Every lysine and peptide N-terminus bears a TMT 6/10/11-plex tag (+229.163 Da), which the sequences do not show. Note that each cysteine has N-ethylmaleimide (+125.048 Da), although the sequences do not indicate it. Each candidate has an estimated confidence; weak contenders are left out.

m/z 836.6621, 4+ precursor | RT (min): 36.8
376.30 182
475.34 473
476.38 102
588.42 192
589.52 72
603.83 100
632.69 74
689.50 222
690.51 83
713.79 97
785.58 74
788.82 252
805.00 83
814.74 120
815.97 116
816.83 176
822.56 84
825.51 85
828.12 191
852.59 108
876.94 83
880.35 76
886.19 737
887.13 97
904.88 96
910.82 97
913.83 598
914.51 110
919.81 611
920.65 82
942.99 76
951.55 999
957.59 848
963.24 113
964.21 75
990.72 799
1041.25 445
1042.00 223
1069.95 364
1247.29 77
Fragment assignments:
y_1 +K	376.30
y_2 +V	475.34
y_3 +L	588.42
y_4 +T	689.50
y_5 +Y	852.59
y_8++ +PQE	603.83
y_9++ +G	632.69
b_14++	963.24
b_16++ +GV	1041.25
b_17++ +G	1069.95
b_22+++	919.81
y_2 isotope	476.38
y_3 isotope	589.52
y_4 isotope	690.51
Candidates, best first:
  DGQPCMDHDRQTGEGVGPQEYTLVK: 90%
Modifications: only the fixed ones | Molecular formula: C136[13C]8H225N37[15N]2O48S2 | Monoisotopic mass: 3342.6015 Da | Precursor mass error: +5.3 ppm | Matched intensity: 33% | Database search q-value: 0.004 | Taxon: Mus musculus | Measured neutral mass: 3342.619 Da | Stretches of unproven order: D1-E14, G15-V16, P18-E20

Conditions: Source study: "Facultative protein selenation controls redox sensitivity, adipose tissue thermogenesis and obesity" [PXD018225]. This sample is of Mus musculus origin. For digestion, trypsin was used. Instrument used: LTQ Orbitrap Velos. Fragmentation used: CID. Fragment tolerance: 0.5 m/z.